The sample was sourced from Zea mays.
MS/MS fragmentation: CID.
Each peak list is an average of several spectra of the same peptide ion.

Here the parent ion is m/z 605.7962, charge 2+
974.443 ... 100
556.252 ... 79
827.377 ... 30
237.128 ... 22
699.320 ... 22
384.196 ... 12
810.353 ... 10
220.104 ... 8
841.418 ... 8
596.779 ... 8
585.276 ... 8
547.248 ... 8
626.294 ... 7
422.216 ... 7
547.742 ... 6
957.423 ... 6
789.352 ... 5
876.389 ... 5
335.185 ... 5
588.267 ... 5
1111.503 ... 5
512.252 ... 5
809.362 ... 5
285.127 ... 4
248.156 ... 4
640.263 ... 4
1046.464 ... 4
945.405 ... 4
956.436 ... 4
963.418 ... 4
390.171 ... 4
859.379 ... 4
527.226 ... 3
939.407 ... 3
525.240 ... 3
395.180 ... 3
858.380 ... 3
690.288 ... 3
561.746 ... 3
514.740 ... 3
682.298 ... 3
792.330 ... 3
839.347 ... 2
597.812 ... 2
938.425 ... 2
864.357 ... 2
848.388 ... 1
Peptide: VHFQNYSSTK 0.99
Elemental formula: C54H79N15O17
Theoretical neutral mass: 1209.5778 Da
Cleavages seen: 8 of 9
Protein's organism: Zea mays
Matched peaks: 974.443 [y8], 556.252 [y9(2+)], 827.377 [y7], 237.128 [b2], 699.320 [y6], 384.196 [b3], 810.353 [y7-17], 596.779 [precursor-18(2+)], 585.276 [y5], 547.248 [y9-18(2+)], 626.294 [b5], 422.216 [y4], 547.742 [y9-17(2+)], 957.423 [y8-17], 789.352 [b6], 876.389 [b7], 335.185 [y3], 1111.503 [y9], 512.252 [b4], 809.362 [y7-18], 285.127 [internal-HF], 248.156 [y2], 1046.464 [b9-18], 945.405 [b8-18], 956.436 [y8-18], 963.418 [b8], 390.171 [internal-FQN], 527.226 [internal-HFQN], 395.180 [b6(2+)], 858.380 [b7-18], 682.298 [y6-17], 848.388 [a7]